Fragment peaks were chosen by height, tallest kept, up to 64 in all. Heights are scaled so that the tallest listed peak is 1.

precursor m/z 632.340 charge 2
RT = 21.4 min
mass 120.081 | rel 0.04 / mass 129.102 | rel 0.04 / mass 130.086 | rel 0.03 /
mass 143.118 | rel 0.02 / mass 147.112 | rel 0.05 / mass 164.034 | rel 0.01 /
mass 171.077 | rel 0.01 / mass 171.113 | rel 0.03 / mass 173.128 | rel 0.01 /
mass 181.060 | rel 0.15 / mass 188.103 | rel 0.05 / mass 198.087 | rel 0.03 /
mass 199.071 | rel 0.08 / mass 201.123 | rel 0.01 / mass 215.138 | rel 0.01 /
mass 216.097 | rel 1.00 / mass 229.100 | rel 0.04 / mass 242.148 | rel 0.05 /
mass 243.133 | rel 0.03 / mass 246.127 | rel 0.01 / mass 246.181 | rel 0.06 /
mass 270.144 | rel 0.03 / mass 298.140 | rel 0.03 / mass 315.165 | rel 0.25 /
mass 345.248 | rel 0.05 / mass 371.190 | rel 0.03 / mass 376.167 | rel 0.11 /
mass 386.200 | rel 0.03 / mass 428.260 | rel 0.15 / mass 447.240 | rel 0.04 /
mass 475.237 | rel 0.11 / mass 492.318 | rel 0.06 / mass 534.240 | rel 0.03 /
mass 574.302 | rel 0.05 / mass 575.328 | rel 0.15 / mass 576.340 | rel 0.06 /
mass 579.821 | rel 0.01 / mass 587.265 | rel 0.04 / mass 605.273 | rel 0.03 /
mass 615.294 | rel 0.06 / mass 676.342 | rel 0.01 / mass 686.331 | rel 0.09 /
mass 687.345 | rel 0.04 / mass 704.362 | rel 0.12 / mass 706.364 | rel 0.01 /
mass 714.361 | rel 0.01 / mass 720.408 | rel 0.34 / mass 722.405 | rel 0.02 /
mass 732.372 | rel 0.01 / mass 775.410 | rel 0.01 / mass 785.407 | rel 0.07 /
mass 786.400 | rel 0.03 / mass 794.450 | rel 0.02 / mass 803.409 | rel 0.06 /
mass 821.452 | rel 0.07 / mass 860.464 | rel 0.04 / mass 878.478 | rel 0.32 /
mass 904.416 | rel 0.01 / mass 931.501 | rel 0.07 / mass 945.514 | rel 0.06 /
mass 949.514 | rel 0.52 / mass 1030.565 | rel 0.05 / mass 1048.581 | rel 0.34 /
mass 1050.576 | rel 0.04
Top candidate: SQVAGTPMFVVK - 0.99
Share of listed intensity explained: 72%
Cleavages seen: 9 of 11
From protein: Elongation factor 2 (EEF2, P13639)
Taxon: Homo sapiens
Neutral mass: 1262.665 Da
Residues whose order the peaks leave open: S1-Q2, P7-M8
Fragment assignments: {"120.081": "immonium F", "129.102": "y(1)-H2O", "130.086": "y(1)-NH3", "143.118": "internal VA-CO", "147.112": "y(1)", "171.113": "internal VA", "188.103": "a(2)", "198.087": "b(2)-H2O", "199.071": "b(2)-NH3", "216.097": "b(2)", "229.100": "internal PM", "246.181": "y(2)", "298.140": "b(3)-NH3", "315.165": "b(3)", "345.248": "y(3)", "376.167": "internal PMF", "386.200": "b(4)", "475.237": "internal PMFV", "492.318": "y(4)", "574.302": "internal PMFVV", "579.821": "y(11)-H2O++", "720.408": "y(6)", "821.452": "y(7)", "860.464": "y(8)-H2O", "878.478": "y(8)", "931.501": "y(9)-H2O", "949.514": "y(9)", "1030.565": "y(10)-H2O", "1048.581": "y(10)"}

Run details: The sample comes from Homo sapiens. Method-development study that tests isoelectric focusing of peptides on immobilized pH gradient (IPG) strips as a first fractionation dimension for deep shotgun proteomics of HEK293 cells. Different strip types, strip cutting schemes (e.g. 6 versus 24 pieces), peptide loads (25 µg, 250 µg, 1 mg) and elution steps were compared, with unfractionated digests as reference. The data were collected using HCD fragmentation.